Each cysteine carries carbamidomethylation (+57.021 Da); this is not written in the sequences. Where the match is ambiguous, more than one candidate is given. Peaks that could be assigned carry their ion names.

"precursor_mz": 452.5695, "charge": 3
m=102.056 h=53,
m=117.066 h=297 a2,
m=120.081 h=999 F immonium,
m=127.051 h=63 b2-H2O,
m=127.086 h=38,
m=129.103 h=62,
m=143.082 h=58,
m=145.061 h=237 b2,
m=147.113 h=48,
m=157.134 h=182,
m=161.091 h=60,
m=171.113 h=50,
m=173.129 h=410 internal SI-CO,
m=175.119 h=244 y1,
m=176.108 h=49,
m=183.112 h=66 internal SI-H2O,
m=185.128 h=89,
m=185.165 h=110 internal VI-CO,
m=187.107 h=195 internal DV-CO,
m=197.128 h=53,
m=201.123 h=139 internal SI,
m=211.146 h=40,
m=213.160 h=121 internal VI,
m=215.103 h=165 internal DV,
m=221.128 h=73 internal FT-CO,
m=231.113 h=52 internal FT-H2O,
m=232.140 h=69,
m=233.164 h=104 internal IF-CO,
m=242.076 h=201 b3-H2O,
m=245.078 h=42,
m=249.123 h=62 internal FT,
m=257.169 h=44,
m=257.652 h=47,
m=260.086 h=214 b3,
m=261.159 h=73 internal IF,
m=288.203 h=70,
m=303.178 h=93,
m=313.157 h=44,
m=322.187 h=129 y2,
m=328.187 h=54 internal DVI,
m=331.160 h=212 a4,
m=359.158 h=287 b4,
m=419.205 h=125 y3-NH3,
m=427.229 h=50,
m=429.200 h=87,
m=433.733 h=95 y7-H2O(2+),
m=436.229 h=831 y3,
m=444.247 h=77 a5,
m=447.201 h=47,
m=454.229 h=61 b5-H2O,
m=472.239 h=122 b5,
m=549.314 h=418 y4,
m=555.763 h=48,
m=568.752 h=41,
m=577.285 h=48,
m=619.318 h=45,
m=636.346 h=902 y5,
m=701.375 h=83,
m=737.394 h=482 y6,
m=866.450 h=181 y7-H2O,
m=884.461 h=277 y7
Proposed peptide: GSDVIFTSINFR
Estimated probability: 99%
Mods: none
Calculated monoisotopic mass: 1354.6881 Da
Error: -1.1 ppm
Share of listed intensity explained: 83%
Bonds covered: 10 of 11
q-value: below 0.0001

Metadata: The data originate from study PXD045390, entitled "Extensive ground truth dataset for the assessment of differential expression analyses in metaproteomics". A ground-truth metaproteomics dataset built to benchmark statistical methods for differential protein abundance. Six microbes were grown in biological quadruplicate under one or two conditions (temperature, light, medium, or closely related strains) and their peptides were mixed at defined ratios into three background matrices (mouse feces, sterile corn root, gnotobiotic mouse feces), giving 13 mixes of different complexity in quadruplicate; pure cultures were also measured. Proteins were subjected to digestion with trypsin. Instrument = Orbitrap Exploris 480; fragmentation = HCD.